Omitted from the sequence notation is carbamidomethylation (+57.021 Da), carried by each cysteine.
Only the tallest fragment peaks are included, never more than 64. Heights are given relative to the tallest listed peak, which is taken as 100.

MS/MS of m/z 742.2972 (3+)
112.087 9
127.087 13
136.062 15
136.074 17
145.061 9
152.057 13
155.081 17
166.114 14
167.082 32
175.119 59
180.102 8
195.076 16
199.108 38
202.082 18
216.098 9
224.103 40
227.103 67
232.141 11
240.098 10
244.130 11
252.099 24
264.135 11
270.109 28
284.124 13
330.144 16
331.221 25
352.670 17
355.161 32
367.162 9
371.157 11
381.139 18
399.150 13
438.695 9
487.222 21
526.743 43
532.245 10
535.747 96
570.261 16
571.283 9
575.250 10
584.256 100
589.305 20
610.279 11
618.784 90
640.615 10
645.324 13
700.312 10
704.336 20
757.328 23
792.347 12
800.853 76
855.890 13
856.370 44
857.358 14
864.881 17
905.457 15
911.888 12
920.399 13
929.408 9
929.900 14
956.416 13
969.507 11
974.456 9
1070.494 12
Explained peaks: 112.087 imm(R-NH3); 127.087 int GP-CO; 136.074 imm(Y); 145.061 a2; 155.081 int GP; 166.114 y2++; 175.119 y1; 199.108 int PE-CO; 202.082 int SN; 216.098 int QS; 227.103 int PE; 252.099 b3-H2O; 270.109 b3; 284.124 int GPE; 330.144 int QSN; 331.221 y2; 352.670 y5++; 355.161 int PEQ; 367.162 int PPGD; 371.157 a4; 381.139 b4-H2O; 399.150 b4; 438.695 y7++; 487.222 y8++; 526.743 y9-H2O++; 535.747 y9++; 570.261 y10-H3PO4++; 589.305 y4; 618.784 y11-H3PO4++; 700.312 y12-H3PO4++; 704.336 y5; 800.853 y14-H3PO4++; 864.881 y15-H3PO4++; 929.408 y16-H3PO4++; 956.416 y8-NH3; 1070.494 y9
Best hit: DGPEQSNYPS[+79.9663]PPGDDEERR (confidence 0.99)
Modified residues: phosphorylation on S10
Calculated mass: 2223.8706 Da
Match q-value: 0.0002
Protein: Zn(2)-C6 fungal-type domain-containing protein (NCU01924, V5IQM8)
Precursor neutral mass: 2223.870 Da

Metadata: Sample from Neurospora crassa. The protease used was trypsin. Instrument for these spectra: Q Exactive.